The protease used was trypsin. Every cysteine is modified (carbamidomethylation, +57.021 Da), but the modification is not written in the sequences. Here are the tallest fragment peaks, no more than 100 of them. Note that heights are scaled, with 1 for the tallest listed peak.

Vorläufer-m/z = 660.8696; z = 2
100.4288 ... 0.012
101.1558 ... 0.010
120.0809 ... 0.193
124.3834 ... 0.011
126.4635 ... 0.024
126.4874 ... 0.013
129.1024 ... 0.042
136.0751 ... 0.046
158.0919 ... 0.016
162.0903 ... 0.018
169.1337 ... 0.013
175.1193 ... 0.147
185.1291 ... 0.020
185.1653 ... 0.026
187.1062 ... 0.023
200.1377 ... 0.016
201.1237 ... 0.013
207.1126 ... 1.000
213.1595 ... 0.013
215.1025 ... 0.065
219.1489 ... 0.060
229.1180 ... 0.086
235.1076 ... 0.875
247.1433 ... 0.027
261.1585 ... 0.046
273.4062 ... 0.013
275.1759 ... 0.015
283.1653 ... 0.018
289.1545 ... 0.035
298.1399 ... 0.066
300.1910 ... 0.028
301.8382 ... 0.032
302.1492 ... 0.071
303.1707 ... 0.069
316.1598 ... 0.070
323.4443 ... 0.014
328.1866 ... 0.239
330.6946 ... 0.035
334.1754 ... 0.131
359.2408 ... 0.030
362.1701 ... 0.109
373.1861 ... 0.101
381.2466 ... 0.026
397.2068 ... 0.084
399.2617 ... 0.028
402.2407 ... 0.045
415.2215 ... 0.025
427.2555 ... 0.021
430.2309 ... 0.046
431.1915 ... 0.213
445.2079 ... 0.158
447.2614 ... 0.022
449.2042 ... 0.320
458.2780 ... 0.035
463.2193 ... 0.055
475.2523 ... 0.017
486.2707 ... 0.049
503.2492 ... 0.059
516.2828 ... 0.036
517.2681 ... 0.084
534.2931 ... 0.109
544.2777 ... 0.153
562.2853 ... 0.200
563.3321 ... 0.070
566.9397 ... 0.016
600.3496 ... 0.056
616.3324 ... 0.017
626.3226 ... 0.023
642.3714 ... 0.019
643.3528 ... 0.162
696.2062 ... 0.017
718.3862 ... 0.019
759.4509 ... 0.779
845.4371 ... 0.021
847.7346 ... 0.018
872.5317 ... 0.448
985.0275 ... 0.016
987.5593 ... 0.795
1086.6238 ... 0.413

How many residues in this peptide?
Residues: 12.

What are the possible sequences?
{"SFVDLVPGFALR": 0.99}

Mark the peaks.
175.1193 is y1, 359.2408 is y3, 563.3321 is y5, 330.6946 is y6++, 759.4509 is y7, 872.5317 is y8, 987.5593 is y9, 1086.6238 is y10, 235.1076 is b2, 334.1754 is b3, 449.2042 is b4, 562.2853 is b5, 158.0919 is y1-NH3, 316.1598 is b3-H2O, 431.1915 is b4-H2O, 544.2777 is b5-H2O, 643.3528 is b6-H2O, 207.1126 is a2, 534.2931 is a5, 185.1291 is internal-AL, 185.1653 is internal-LV-CO, 187.1062 is internal-VD-CO, 201.1237 is internal-DL-CO, 213.1595 is internal-LV, 215.1025 is internal-VD, 219.1489 is internal-FV-CO, 229.1180 is internal-DL, 247.1433 is internal-FV, 302.1492 is internal-PGF, 328.1866 is internal-VDL, 362.1701 is internal-FVD, 373.1861 is internal-PGFA, 427.2555 is internal-VDLV, 475.2523 is internal-FVDL, 486.2707 is internal-PGFAL, 120.0809 is Imm-F

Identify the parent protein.
Uncharacterized protein (SMACR_05096, A0A8S8ZTZ0), residues 299 to 310.

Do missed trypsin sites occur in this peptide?
None present.